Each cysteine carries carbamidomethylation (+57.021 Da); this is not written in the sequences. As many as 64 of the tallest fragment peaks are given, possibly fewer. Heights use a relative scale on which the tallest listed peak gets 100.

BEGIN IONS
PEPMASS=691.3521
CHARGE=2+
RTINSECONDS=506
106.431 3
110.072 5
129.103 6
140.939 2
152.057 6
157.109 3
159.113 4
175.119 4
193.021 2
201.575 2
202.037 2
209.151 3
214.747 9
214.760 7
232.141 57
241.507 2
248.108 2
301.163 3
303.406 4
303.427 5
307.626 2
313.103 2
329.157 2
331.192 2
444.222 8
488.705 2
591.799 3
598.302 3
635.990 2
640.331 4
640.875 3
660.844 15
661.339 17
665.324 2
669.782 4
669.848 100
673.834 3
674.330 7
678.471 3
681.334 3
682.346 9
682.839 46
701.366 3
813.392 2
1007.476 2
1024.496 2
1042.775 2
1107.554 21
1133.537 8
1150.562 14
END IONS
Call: SVK(+43.01)GHETRPDGR, 85%; (+43.01)-SVKGHETRPDGR, 5%
The doubt is over which residue is modified.
Modifications: carbamylation on K3
Chemical formula: C55H92N22O20
Error: +2.8 ppm
Explained intensity: 41%
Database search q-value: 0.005
Source protein: Nitrite oxidoreductase, alpha subunit (nxrA, A0A0S4KRS1)
Residues: 1025-1036
Ion assignments for the leading candidate: 110.072 is H immonium | 157.109 is y1-H2O | 159.113 is a2 | 175.119 is y1 | 232.141 is y2 | 329.157 is y3-H2O | 444.222 is y4 | 598.302 is y10++ | 681.334 is b6 | 682.346 is parent-H2O++ | 682.839 is parent-NH3++ | 701.366 is y6 | 813.392 is y7-NH3 | 1007.476 is y9-NH3 | 1024.496 is y9 | 1133.537 is b10-NH3 | 1150.562 is b10

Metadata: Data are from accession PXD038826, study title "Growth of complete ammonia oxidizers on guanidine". The sample was taken from Candidatus Nitrospira inopinata. Enzymatic digestion was performed using trypsin. Acquisition details: instrument Q Exactive HF, fragmentation HCD.